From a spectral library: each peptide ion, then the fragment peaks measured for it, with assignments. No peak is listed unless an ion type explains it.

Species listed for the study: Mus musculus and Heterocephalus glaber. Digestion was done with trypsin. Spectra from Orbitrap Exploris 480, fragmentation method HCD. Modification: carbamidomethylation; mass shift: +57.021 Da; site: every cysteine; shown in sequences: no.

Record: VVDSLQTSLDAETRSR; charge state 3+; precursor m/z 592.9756
171.150  52% [a2]; 189.087  9% [internal TS]; 199.144  11% [b2]; 360.195  14% [y6^2];
519.299  9% [y4]; 568.288  18% [y10^2]; 623.809  14% [y11-NH3^2]; 632.319  23% [y11^2];
688.859  7% [y12^2]; 719.378  8% [y6]; 732.369  30% [y13^2]; 780.885  19% [y14-H2O^2];
781.384  24% [y14-NH3^2]; 789.889  56% [y14^2]; 790.393  100% [y14^2 M+1]; 839.418  11% [y15^2];
1118.529  9% [y10-NH3]
Probability: 99%

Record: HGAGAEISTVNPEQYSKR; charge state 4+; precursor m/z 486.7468
110.071  19% [imm(H)]; 175.119  16% [y1]; 195.088  6% [b2]; 323.147  6% [b4];
390.247  9% [y3]; 394.183  42% [b5]; 454.236  46% [y7^2]; 495.234  14% [a6];
505.216  6% [b6-H2O]; 511.258  21% [y8^2]; 523.226  100% [b6]; 553.310  15% [y4];
560.792  5% [y9^2]; 608.318  6% [a7]; 636.315  16% [b7]; 654.828  9% [y11^2];
681.371  20% [y5]; 810.410  10% [y6]; 907.462  61% [y7]; 1004.475  9% [y8-NH3];
1021.508  21% [y8]
Probability: 99%

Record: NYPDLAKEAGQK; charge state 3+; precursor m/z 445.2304
129.102  51% [y1-H2O]; 130.086  13% [y1-NH3]; 136.076  32% [imm(Y)]; 147.113  15% [y1];
250.119  61% [a2]; 326.170  11% [internal PDL]; 352.863  20% [y10^3]; 366.206  8% [y7^2];
403.231  17% [y4]; 422.750  21% [y8^2]; 480.261  29% [y9^2]; 528.788  100% [y10^2];
532.275  14% [y5]; 660.373  22% [y6]; 731.409  18% [y7]; 844.493  17% [y8];
959.523  16% [y9]
Probability: 99%

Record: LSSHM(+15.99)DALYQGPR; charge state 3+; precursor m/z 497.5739
110.072  9% [imm(H)]; 136.076  77% [imm(Y)]; 173.129  5% [a2]; 175.119  14% [y1];
201.122  4% [b2]; 225.098  7% [internal SH]; 255.145  9% [y2-NH3]; 272.171  10% [y2];
285.102  4% [internal HM(+15.99)]; 310.660  3% [y5^2]; 312.129  4% [internal SSH]; 312.168  9% [y3-NH3];
329.194  64% [y3]; 344.144  11% [b6^2]; 379.663  5% [b7^2]; 425.213  3% [b4];
439.241  10% [y4-H2O]; 440.227  26% [y4-NH3]; 457.253  85% [y4]; 471.165  4% [internal HM(+15.99)DA];
570.283  8% [y10-CH4SO^2]; 602.280  9% [y10^2]; 603.291  7% [y5-NH3]; 613.800  7% [y11-CH4SO^2];
614.297  8% [y11-CH4SO^2 M+1]; 620.317  100% [y5]; 645.797  5% [y11^2]; 657.319  10% [y12-CH4SO^2];
687.282  16% [b6]; 689.310  8% [y12^2]; 694.313  16% [b7-CH4SO]; 733.401  33% [y6];
740.305  6% [b7-H2O]; 758.315  59% [b7]; 804.436  9% [y7]; 807.406  9% [b8-CH4SO];
843.403  6% [a8]; 853.390  5% [b8-H2O]; 871.399  23% [b8]; 919.467  12% [y8];
1034.468  3% [b9]; 1066.498  9% [y9]
Probability: 99%